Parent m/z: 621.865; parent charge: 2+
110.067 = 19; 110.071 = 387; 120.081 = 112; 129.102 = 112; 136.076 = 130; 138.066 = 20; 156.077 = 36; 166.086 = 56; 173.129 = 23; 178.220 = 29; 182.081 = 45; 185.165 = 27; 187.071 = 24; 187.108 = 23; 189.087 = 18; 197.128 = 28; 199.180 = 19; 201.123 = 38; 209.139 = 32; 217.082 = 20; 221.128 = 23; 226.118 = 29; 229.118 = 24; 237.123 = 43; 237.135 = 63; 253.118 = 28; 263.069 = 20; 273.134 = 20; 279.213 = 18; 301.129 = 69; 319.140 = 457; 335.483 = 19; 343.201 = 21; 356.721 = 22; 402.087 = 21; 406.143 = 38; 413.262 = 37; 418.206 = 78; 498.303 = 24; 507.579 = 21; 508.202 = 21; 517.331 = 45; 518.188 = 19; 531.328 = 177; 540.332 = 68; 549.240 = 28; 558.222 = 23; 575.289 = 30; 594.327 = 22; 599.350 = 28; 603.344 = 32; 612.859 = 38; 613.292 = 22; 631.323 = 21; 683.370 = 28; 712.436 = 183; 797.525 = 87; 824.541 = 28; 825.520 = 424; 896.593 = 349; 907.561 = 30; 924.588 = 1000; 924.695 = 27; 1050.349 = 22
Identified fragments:
- y1, 182.08
- y2, 319.14
- y3, 418.21
- b4, 498.30
- b5, 599.35
- b6, 712.44
- b6++, 356.72
- b7, 825.52
- b7++, 413.26
- b8, 924.59
- b9++, 531.33
- y2-H2O, 301.13
- b8-NH3, 907.56
- a7, 797.53
- a8, 896.59
- p-H2O++, 612.86
- internal-VH-CO, 209.14
- internal-VH, 237.14
- imm(H), 110.07
- imm(Y), 136.08
Hits:
1) RVIETLIVHY (confidence 99%)
Modifications: none; Monoisotopic mass: 1241.7132 Da; Matched intensity: 73%; Cleavages seen: 6 of 9; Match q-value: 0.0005; Protein match: Rho GTPase-activating protein 45 (ARHGAP45, Q92619); Position in protein: 961-970; Precursor neutral mass: 1241.715 Da; Residues whose order the peaks leave open: R1-E4

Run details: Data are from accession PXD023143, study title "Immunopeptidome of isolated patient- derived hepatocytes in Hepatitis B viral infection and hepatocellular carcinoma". The material is from Homo sapiens. Recorded for this sample: extract: HLA-I bound peptides (immunoprecipitation). Protease: none. MS2 spectra: HCD, acquired on Orbitrap Fusion Lumos.